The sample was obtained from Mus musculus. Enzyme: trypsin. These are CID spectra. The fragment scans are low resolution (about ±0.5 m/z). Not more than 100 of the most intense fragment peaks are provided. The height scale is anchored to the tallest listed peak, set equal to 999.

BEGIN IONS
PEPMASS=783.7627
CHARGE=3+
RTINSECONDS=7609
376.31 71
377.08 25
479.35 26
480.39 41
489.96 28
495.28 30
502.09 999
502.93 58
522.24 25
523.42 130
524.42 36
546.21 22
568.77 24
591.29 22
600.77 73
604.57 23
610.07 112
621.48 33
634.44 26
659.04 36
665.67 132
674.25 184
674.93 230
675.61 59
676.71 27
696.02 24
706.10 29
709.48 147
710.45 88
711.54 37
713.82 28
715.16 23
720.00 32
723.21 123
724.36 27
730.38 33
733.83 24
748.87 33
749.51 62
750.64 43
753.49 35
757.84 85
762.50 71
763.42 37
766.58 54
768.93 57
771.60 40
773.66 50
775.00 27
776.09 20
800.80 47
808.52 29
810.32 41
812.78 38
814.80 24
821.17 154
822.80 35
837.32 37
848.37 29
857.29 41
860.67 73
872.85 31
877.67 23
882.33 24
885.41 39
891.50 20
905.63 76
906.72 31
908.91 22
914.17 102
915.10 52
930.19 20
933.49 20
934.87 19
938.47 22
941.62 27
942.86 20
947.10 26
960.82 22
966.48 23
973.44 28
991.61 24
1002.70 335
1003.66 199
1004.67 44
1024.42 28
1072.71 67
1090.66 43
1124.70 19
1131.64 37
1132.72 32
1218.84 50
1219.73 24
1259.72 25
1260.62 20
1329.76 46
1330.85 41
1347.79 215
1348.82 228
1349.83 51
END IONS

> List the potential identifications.
EFK[+229.1629]DPLMQEPPVWFK[+229.1629] - firm, 99%

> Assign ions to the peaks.
376.31 -> y(1), 502.09 -> y(6)++, 523.42 -> y(2), 524.42 -> y(2) M+1, 610.07 -> b(8)++, 634.44 -> b(3), 665.67 -> b(9)-H2O++, 674.25 -> b(9)++, 709.48 -> y(3), 710.45 -> y(3) M+1, 723.21 -> b(10)++, 749.51 -> b(4), 808.52 -> y(4), 821.17 -> b(12)++, 905.63 -> y(5), 906.72 -> y(5) M+1, 914.17 -> b(13)++, 941.62 -> b(6)-H2O, 1002.70 -> y(6), 1003.66 -> y(6) M+1, 1090.66 -> b(7), 1131.64 -> y(7), 1132.72 -> y(7) M+1, 1259.72 -> y(8), 1260.62 -> y(8) M+1, 1347.79 -> b(9), 1348.82 -> b(9) M+1

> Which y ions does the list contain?
y1, y2, y3, y4, y5, y6, y7 and y8.

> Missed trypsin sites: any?
Yes, 1: after K3.

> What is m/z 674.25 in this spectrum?
That peak, m/z 674.25, is b(9)++: the first 9 residues (EFKDPLMQE), charge 2+.